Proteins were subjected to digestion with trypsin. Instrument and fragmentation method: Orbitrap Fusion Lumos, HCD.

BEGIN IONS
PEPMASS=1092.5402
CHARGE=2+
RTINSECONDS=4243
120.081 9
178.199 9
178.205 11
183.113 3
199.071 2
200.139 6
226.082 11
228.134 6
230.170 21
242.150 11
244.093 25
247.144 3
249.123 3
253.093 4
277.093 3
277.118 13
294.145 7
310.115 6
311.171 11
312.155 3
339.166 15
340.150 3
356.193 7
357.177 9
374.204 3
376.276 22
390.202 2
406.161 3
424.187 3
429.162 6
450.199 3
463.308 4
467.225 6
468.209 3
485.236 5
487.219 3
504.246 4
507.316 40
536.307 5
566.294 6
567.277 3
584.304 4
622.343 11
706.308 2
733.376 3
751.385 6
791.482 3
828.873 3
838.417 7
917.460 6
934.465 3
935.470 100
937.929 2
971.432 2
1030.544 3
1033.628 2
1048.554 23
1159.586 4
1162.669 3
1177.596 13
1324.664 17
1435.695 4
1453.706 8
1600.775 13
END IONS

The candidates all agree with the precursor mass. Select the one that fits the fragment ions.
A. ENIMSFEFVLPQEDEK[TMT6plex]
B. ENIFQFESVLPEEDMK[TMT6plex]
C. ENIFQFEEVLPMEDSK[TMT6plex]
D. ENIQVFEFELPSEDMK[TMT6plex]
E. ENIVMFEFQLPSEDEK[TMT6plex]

D; ENIQVFEFELPSEDMK[TMT6plex]. Per candidate, the matched b and y ions number 4 for A, 7 for B, 8 for C, 15 for D and 4 for E.

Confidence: near certain, 99%
Fragment annotation: 120.081 imm F, 200.139 int NI-28, 226.082 b2-18, 228.134 int NI, 230.170 tag ion, 242.150 int IQ, 244.093 b2, 247.144 int VF, 249.123 int FE-28, 277.118 int FE, 339.166 b3-18, 340.150 b3-17, 356.193 int NIQ, 357.177 b3, 376.276 y1, 390.202 int FEL, 406.161 int EFE, 424.187 int FEF, 429.162 int PSED, 467.225 b4-18, 468.209 b4-17, 485.236 b4, 504.246 int QVFE, 507.316 y2, 566.294 b5-18, 567.277 b5-17, 584.304 b5, 622.343 y3, 733.376 y4-18, 751.385 y4, 838.417 y5, 917.460 y6-18, 935.470 y6, 1030.544 y7-18, 1048.554 y7, 1159.586 y8-18, 1177.596 y8, 1324.664 y9, 1435.695 y10-18, 1453.706 y10, 1600.775 y11